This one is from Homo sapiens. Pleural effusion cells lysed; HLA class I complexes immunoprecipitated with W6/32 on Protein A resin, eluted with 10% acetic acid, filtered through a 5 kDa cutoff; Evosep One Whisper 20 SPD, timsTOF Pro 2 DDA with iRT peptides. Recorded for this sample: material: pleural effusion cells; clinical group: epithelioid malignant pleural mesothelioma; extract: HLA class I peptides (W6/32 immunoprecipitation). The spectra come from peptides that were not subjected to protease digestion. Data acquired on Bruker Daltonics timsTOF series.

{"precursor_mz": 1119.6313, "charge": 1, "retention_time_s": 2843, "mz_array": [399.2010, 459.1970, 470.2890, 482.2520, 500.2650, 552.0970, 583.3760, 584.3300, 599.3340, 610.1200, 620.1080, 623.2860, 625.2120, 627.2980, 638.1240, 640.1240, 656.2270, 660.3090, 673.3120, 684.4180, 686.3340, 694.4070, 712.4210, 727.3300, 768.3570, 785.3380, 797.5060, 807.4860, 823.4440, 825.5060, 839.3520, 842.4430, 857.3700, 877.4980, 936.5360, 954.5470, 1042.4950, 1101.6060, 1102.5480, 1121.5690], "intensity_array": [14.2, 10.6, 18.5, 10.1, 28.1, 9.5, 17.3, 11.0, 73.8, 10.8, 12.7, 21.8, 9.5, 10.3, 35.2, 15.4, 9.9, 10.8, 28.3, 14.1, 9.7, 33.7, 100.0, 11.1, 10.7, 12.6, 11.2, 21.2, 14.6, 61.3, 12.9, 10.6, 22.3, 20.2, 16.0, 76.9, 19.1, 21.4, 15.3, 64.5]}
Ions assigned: 712.4210 -> b6, 954.5470 -> b8, 599.3340 -> b5, 825.5060 -> b7, 694.4070 -> b6-H2O, 500.2650 -> b4, 1101.6060 -> parent-H2O, 807.4860 -> b7-H2O, 877.4980 -> y7, 470.2890 -> int. IKEV, 936.5360 -> b8-H2O, 684.4180 -> a6, 797.5060 -> a7, 482.2520 -> b4-H2O
Sequence: EIKEVILEF
Confidence: firm
Mods: none
Calculated monoisotopic mass: 1118.6223 Da
Backbone bonds with an ion: 6 of 8
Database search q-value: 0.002
Protein: Intermembrane lipid transfer protein VPS13C (VPS13C, Q709C8)
Position in protein: 916-924
Neutral mass: 1118.624 Da